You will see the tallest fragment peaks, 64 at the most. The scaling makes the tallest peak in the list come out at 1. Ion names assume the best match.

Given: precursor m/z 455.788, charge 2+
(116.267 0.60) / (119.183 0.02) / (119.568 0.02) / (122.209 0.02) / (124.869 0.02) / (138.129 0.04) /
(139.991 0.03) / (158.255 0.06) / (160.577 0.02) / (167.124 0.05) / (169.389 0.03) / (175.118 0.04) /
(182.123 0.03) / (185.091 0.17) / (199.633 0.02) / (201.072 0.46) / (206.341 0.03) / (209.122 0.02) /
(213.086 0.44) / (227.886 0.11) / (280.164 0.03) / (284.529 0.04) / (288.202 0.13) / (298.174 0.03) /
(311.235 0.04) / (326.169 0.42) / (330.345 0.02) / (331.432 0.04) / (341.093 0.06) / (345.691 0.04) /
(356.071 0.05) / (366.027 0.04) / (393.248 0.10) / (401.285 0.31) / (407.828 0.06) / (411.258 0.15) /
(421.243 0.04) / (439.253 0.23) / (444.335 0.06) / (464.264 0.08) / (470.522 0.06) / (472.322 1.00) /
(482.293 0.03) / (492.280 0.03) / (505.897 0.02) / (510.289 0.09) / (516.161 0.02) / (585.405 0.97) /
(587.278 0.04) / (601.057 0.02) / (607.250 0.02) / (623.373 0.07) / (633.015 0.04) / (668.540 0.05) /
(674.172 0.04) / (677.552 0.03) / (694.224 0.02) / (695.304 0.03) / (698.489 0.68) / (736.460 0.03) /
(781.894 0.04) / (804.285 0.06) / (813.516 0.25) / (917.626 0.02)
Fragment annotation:
472.322,y4
585.405,y5
698.489,y6
213.086,b2
326.169,b3
401.285,y3
813.516,y7
439.253,b4
185.091,a2
411.258,a4
288.202,y2
510.289,b5
623.373,b6
175.118,y1
421.243,b4-H2O
492.280,b5-H2O
736.460,b7
482.293,a5
298.174,a3
Sequences that fit:
* PDILALLR, probability 0.99
Modified residues: none
Intensity explained: 65%
Bonds covered: 7 of 7
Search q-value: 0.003
Termini: one end was not made by the enzyme

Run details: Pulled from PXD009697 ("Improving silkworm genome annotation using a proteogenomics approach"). organism=Bombyx mori. Proteins were proteolysed with trypsin. Acquisition was done on LTQ Orbitrap.